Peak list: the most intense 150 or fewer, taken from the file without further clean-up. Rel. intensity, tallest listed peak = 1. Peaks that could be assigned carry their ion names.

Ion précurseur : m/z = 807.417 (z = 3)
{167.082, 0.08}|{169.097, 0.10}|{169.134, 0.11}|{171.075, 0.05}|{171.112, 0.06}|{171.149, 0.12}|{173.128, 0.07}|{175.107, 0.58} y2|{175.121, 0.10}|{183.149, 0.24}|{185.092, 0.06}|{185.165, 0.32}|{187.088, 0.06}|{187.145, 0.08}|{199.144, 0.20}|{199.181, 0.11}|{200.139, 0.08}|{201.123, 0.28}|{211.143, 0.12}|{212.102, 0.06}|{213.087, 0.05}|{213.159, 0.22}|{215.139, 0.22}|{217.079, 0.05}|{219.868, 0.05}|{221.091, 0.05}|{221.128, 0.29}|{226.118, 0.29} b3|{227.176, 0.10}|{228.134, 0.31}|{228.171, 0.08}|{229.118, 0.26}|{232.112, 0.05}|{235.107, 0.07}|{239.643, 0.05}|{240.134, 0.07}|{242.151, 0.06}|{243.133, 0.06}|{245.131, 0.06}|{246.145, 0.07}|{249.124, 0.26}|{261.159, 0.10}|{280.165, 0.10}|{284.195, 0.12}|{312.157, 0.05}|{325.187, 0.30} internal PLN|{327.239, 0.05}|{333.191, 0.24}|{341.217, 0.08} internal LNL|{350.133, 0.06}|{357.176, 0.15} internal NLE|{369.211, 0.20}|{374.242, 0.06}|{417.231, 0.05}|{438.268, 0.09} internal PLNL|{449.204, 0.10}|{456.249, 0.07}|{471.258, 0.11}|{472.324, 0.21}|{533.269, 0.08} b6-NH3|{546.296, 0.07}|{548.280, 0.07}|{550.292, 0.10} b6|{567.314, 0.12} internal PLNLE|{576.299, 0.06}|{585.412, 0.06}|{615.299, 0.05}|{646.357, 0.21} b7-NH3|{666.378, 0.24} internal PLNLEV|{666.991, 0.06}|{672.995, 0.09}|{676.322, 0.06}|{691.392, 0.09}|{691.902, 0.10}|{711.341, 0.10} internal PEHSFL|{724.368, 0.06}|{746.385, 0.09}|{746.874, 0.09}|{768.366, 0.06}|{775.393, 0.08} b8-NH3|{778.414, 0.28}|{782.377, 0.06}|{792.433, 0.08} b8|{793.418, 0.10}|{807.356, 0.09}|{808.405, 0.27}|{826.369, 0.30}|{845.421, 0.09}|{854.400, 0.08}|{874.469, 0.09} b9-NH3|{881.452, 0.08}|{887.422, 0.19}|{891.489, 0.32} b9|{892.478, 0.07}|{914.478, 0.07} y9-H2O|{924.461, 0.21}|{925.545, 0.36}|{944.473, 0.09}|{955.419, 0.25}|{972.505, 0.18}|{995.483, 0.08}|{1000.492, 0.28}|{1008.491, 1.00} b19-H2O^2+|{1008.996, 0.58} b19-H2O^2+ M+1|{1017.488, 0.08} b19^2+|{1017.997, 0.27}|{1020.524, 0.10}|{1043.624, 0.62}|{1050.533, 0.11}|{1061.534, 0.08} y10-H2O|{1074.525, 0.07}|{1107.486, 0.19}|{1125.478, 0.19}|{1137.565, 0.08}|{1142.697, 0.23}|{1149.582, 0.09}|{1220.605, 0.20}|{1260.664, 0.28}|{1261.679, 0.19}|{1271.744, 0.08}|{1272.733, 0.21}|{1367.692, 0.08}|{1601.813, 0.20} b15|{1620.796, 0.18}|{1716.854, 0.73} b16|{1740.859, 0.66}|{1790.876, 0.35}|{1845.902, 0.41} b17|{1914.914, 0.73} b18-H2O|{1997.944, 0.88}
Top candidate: GPAPLNLEVPEHSFLDESTLVVG (90%)
Chemical formula: C109H170N26O36
Calculated monoisotopic mass: 2419.2271 Da
Matched intensity: 31%
Cleavages seen: 9 of 22
Protein: Cytochrome b-c1 complex subunit Rieske, mitochondrial (NEMVEDRAFT_v1g212662, A7SI73)
Protein positions: 238-260

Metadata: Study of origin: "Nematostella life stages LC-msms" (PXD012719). In terms of species, the sample is from Nematostella vectensis. Digestion was done with trypsin. Acquisition was done on Q Exactive. Multiply charged fragments may be listed at their singly charged m/z, since the data were charge-deconvoluted.